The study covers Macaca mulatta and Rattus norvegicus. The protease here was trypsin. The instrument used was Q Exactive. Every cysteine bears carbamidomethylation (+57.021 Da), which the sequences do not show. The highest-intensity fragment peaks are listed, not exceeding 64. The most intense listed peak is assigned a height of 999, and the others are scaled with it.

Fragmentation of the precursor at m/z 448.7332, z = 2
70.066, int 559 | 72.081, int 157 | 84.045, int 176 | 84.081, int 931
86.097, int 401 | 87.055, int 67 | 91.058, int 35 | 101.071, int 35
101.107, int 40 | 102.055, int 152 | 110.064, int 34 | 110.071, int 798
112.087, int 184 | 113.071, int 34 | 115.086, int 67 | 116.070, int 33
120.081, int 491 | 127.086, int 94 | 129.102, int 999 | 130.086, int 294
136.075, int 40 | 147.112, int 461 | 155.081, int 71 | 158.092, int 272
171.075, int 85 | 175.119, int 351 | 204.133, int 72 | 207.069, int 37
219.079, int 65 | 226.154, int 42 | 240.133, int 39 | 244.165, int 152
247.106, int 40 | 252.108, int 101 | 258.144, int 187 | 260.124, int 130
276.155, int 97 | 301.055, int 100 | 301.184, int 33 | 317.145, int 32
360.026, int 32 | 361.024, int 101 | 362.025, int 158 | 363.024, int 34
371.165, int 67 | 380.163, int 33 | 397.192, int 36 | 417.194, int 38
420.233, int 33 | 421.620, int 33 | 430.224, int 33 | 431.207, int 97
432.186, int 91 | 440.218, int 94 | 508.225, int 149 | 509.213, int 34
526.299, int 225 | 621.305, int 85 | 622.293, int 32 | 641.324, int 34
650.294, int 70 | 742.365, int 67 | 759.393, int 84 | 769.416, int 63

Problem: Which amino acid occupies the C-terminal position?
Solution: Lysine (K).

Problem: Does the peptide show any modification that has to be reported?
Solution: No reportable modification.

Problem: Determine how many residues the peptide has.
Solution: Its length is 7 residues.

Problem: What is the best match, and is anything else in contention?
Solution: {"HNQQLEK": "99%"}

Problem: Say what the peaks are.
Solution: 84.045 (E-H2O immonium) | 84.081 (K-NH3 immonium) | 86.097 (L/I immonium) | 87.055 (N immonium) | 101.071 (Q immonium) | 101.107 (K immonium) | 102.055 (E immonium) | 110.071 (H immonium) | 129.102 (y1-H2O) | 130.086 (y1-NH3) | 147.112 (y1) | 252.108 (b2) | 258.144 (y2-H2O) | 276.155 (y2) | 371.165 (int NQQ) | 380.163 (b3) | 440.218 (prec-NH3^2) | 508.225 (b4) | 621.305 (b5) | 742.365 (y6-NH3) | 759.393 (y6)

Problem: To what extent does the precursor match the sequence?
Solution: By calculation the m/z is 448.7329, which means an error of +0.7 ppm.

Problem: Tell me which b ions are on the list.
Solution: b2, b3, b4 and b5.